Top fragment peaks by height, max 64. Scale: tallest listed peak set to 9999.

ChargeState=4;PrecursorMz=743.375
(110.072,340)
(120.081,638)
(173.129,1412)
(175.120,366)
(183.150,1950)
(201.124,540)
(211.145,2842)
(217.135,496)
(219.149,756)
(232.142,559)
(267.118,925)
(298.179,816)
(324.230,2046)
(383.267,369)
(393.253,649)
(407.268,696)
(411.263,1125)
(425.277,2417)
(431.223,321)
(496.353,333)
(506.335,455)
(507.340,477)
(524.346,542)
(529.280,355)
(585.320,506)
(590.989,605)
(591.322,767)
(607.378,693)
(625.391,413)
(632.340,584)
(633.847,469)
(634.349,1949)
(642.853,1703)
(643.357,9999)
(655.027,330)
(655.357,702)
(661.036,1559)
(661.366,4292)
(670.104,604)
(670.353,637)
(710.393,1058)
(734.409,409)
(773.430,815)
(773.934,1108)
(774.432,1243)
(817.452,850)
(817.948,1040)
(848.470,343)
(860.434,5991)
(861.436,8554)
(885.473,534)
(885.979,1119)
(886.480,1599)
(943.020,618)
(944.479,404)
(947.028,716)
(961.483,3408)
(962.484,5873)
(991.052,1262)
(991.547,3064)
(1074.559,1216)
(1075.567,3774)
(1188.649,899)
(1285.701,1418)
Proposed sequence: MYPFDFYNPTHIVFGKDRLPEIDR (60%)
Precursor neutral mass: 2969.471 Da
Peak annotations:
m/z 110.072: imm H
m/z 120.081: imm F
m/z 175.120: y1
m/z 267.118: a2
m/z 591.322: y10-NH3++
m/z 860.434: y21+++
m/z 947.028: y16++
Probably co-isolated: SLPLLTPMSEIAGR (2+), giving b2 201.124, y2 232.142, b3 298.179, b4 411.263, b5 524.346, b6 625.391, y6 632.340, y9 961.483, y10 1074.559

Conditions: Organisms in this study: Nitratidesulfovibrio vulgaris str. Hildenborough and Methanococcus maripaludis S2. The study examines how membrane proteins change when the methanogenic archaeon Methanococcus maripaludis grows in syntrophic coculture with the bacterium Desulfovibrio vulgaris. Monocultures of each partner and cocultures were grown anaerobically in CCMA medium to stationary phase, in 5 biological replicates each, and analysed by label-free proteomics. Sample conditions: material: whole cells; medium: CCMA medium, anaerobic, 37 °C; time: stationary phase. Proteolytic enzyme: trypsin. Tandem mass spectra were obtained on Orbitrap Exploris 480 by means of HCD fragmentation.